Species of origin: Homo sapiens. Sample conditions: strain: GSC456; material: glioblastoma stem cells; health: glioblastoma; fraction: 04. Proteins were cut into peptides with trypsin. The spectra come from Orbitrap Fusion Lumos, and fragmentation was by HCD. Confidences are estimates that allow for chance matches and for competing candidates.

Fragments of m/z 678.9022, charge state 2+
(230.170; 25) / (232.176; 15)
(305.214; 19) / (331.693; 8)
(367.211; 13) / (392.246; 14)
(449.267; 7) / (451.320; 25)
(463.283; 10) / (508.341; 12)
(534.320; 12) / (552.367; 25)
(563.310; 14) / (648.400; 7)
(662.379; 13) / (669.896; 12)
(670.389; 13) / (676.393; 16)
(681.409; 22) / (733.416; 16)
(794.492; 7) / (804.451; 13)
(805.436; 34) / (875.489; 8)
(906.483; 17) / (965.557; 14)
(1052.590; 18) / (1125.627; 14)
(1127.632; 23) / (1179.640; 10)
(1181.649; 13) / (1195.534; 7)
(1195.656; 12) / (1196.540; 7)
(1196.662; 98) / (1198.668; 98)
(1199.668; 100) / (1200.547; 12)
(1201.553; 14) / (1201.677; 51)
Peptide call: [+304.2071]-SGNLETK[+304.2071]
How sure: 0.99
Runners-up: none
Formula: C46[13C]14H103N11[15N]4O19 | Calculated monoisotopic mass: 1355.7906 Da | Precursor error: -0.5 ppm | Matched intensity: 28% | Bonds covered: 6 of 6 | Protein: Non-selective voltage-gated ion channel VDAC3 (VDAC3, Q9Y277) | Species: Homo sapiens
Ion assignments: 305.214 -> tag ion | 392.246 -> b1 | 449.267 -> b2 | 451.320 -> y1 | 552.367 -> y2 | 563.310 -> b3 | 648.400 -> a4 | 669.896 -> precursor-H2O²⁺ | 670.389 -> precursor-NH3²⁺ | 676.393 -> b4 | 681.409 -> y3 | 794.492 -> y4 | 805.436 -> b5 | 906.483 -> b6 | 965.557 -> y6